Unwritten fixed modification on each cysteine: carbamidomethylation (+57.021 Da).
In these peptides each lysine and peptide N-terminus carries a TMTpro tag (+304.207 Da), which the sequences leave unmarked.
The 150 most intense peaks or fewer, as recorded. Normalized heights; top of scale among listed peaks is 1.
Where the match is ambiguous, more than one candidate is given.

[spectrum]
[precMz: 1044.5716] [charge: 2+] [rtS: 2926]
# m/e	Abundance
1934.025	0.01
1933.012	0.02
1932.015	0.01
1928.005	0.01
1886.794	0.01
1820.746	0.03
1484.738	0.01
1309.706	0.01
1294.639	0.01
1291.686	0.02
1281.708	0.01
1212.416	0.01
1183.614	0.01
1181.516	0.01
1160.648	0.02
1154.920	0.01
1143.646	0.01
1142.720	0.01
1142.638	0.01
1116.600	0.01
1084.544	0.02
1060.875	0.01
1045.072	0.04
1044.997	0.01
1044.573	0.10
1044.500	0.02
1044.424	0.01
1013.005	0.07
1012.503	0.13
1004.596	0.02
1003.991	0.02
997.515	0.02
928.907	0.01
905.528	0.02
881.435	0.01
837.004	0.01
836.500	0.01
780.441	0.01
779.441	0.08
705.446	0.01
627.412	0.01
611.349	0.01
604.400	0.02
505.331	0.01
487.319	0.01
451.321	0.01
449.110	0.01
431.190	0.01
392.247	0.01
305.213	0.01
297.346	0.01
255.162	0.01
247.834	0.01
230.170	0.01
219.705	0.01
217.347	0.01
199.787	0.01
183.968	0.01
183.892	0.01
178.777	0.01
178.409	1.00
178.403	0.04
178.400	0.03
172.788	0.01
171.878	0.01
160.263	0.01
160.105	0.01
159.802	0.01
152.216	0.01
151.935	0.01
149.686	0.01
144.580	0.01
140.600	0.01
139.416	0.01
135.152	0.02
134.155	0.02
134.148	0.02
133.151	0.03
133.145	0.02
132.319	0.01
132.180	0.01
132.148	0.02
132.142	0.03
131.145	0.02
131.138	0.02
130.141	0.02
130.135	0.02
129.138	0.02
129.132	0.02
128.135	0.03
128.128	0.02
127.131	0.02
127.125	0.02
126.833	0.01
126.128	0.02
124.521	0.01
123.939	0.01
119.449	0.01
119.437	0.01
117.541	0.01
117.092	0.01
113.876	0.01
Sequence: SIVTAEVSSMPACK
Conf.: high, 99%
Chemical formula: C77[13C]14H156N18[15N]4O28S2
Monoisotopic mass: 2087.1252 Da
Error: +1.7 ppm
Protein: Trafficking protein particle complex subunit 6B (TRAPPC6B, Q86SZ2)
Position in protein: 137-150
Protein's organism: Homo sapiens
Neutral mass: 2087.129 Da
Order not fixed by the main ion series: A5-E6, S9-M10, P11-A12
Marked peaks:
m/z 126.128: tag reporter
m/z 127.125: tag reporter
m/z 127.131: tag reporter
m/z 128.128: tag reporter
m/z 128.135: tag reporter
m/z 129.132: tag reporter
m/z 129.138: tag reporter
m/z 130.135: tag reporter
m/z 130.141: tag reporter
m/z 131.138: tag reporter
m/z 131.145: tag reporter
m/z 132.142: tag reporter
m/z 132.148: tag reporter
m/z 133.145: tag reporter
m/z 133.151: tag reporter
m/z 134.148: tag reporter
m/z 134.155: tag reporter
m/z 135.152: tag reporter
m/z 305.213: tag ion
m/z 392.247: b1
m/z 451.321: y1
m/z 487.319: b2-H2O
m/z 505.331: b2
m/z 604.400: b3
m/z 611.349: y2
m/z 705.446: b4
m/z 779.441: y4
m/z 780.441: y4 isotope
m/z 905.528: b6
m/z 997.515: y6
m/z 1004.596: b7
m/z 1044.573: p++
m/z 1045.072: p++ isotope
m/z 1084.544: y7
m/z 1160.648: b9-H2O
m/z 1183.614: y8
m/z 1281.708: a10
m/z 1291.686: b10-H2O
m/z 1294.639: y9-H2O
m/z 1309.706: b10
m/z 1484.738: y11

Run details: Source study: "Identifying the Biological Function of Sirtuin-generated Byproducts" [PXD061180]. The sample under study is from Homo sapiens. Recorded for this sample: strain: HCT116; material: cell lysate; extract: soluble fraction after 48-58 °C heat gradient; multiplexed treatments: water control, O-acetyl-ADP-ribose, ADP-ribose, nicotinamide, NAD, AMP (1 mM each). Proteolytic enzyme: trypsin. MS2 spectra: HCD, acquired on Orbitrap Fusion Lumos.